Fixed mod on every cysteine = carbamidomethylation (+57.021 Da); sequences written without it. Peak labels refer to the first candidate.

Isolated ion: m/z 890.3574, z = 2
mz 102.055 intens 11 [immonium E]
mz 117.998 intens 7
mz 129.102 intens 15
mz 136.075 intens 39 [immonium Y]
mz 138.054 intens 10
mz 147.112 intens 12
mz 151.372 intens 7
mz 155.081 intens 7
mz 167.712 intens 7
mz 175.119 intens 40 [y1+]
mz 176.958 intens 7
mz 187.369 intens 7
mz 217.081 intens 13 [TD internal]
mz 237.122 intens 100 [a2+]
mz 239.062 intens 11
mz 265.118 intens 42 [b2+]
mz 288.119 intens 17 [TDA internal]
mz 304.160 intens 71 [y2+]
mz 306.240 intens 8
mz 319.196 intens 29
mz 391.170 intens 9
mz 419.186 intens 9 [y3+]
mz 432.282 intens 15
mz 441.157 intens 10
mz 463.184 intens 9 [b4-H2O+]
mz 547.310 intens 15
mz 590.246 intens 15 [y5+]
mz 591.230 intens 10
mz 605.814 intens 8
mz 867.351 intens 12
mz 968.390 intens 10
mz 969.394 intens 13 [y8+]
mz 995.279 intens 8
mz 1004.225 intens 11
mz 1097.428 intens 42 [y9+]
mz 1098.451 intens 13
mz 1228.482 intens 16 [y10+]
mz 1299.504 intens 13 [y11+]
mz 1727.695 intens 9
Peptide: TYTDAMQTYN[+0.9840]GNDER (prob. 50%) / TYTDAMQ[+0.9840]TYNGNDER (prob. 40%)
Too few site-determining ions to place the modification firmly.
From protein: Tetraspanin-7 (TSPAN7, P41732)
Organism: Homo sapiens

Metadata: Organism(s): Homo sapiens. Sample conditions: run type: fraction series; material: post-mortem brain tissue; clinical group: dementia; fraction: ERLIC fraction 19. The proteins were cleaved with trypsin. Precursor fragmentation: HCD.